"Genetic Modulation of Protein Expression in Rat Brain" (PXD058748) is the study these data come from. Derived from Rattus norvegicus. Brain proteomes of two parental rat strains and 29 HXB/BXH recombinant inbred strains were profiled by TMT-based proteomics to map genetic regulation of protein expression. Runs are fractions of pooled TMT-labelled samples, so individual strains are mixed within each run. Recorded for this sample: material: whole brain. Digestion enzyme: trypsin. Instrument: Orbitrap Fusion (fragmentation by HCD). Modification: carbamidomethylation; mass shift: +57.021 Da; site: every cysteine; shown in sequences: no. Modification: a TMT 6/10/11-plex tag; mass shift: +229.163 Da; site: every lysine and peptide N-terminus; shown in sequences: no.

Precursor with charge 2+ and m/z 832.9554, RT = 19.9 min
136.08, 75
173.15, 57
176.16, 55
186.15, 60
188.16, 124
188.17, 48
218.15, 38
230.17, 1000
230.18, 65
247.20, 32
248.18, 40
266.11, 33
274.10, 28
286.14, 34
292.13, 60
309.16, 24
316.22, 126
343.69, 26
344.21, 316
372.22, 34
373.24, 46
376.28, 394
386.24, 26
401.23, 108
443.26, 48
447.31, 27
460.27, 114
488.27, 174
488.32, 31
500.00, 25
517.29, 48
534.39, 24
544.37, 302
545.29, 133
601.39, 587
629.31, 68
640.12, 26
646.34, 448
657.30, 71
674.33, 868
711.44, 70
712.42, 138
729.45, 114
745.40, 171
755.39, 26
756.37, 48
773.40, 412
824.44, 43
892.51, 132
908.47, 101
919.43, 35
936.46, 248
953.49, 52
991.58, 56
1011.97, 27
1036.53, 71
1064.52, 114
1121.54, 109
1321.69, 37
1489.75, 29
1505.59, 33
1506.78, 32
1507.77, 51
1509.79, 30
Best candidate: NGSGEVYQGPAK
How sure: high
Molecular formula: C67[13C]8H119N17[15N]2O23
Precursor error: +1.6 ppm
Bond coverage: 11 of 11
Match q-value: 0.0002
Taxon: Rattus norvegicus
Precursor neutral mass: 1663.896 Da
Fragment assignments: 230.17 (whole tag); 674.33 (b5); 601.39 (y4); 646.34 (a5); 773.40 (b6); 376.28 (y1); 344.21 (b1); 544.37 (y3); 936.46 (b7); 488.27 (b3); 745.40 (a6); 712.42 (y5-NH3); 545.29 (b4); 892.51 (y6); 316.22 (a1); 460.27 (a3); 729.45 (y5); 1064.52 (b8); 1121.54 (b9); 401.23 (b2); 908.47 (a7); 136.08 (Imm-Y); 1036.53 (a8); 657.30 (b5-NH3); 292.13 (int. YQ); 991.58 (y7); 517.29 (a4); 756.37 (b6-NH3); 373.24 (a2); 824.44 (precursor-NH3²⁺); 1321.69 (y11); 919.43 (b7-NH3); 286.14 (int. GEV); 274.10 (int. SGE); 447.31 (y2); 755.39 (b6-H2O)